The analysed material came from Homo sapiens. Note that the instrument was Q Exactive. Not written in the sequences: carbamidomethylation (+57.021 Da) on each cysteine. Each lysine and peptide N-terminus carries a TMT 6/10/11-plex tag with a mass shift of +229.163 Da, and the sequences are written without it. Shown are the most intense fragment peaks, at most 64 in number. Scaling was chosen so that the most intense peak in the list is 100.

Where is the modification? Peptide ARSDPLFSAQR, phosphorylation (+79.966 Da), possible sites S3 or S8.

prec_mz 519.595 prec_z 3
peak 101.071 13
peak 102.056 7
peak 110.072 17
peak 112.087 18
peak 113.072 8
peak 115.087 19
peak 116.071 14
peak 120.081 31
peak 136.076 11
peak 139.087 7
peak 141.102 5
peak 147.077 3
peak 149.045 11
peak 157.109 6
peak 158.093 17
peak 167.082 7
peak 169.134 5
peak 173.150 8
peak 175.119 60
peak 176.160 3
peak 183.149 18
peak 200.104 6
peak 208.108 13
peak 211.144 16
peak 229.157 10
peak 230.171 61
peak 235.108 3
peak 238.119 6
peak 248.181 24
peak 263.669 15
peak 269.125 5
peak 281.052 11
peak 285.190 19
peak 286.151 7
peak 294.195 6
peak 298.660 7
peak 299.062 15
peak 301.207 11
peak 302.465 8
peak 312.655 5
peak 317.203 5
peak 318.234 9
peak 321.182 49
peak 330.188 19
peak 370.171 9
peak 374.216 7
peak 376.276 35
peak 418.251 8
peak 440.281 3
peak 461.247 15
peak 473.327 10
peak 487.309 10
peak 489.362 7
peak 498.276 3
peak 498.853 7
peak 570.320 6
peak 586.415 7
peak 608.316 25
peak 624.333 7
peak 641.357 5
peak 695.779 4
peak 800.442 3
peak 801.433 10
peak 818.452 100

Agreement with y4 at 461.247, y5 at 608.316 and y7 at 818.452 is found for S3 but not for S8. The answer is S3, corresponding to ARS[Phospho]DPLFSAQR.

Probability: 99%
Peak annotations: [(101.071, "immonium Q"), (112.087, "immonium R-NH3"), (120.081, "immonium F"), (157.109, "y1-H2O"), (158.093, "y1-NH3"), (175.119, "y1"), (183.149, "int(PL-CO)"), (200.104, "int(AQ)"), (211.144, "int(PL)"), (229.157, "b2^2"), (230.171, "cleaved tag"), (235.108, "int(FS)"), (263.669, "b3-H3PO4^2"), (286.151, "y2-NH3"), (301.207, "b1"), (312.655, "b3^2"), (321.182, "b4-H3PO4^2"), (370.171, "b4^2"), (374.216, "y3"), (440.281, "b2-NH3"), (461.247, "y4"), (608.316, "y5"), (641.357, "b4-H3PO4"), (800.442, "y7-H2O"), (801.433, "y7-NH3"), (818.452, "y7")]